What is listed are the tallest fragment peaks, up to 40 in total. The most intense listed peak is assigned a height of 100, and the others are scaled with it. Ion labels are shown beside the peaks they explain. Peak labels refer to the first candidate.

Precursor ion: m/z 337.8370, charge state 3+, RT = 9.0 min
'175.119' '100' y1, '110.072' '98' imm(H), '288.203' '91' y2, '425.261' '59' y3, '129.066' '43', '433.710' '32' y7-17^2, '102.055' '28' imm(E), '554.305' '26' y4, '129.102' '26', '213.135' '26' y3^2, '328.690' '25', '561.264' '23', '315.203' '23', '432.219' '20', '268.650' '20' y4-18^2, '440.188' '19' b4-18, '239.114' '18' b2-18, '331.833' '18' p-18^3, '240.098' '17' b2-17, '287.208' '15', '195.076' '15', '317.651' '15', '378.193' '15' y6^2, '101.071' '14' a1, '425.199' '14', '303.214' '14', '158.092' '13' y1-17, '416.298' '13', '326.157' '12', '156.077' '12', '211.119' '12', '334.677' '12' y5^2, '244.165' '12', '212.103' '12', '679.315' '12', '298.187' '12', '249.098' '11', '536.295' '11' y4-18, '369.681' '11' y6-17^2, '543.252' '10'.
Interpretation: QQSNEHLR, probability 99%
Precursor mass error: -0.2 ppm | Backbone bonds with an ion: 6 of 7 | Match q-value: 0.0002 | Protein's organism: Homo sapiens | Precursor neutral mass: 1010.489 Da | Order not fixed by the main ion series: none

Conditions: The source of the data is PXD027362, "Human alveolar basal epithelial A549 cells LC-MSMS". The material is from Homo sapiens. Experimental condition: strain: A549; material: cell lysate. The peptides come from proteins digested with trypsin. Mass spectrometer Q Exactive HF, fragmentation HCD.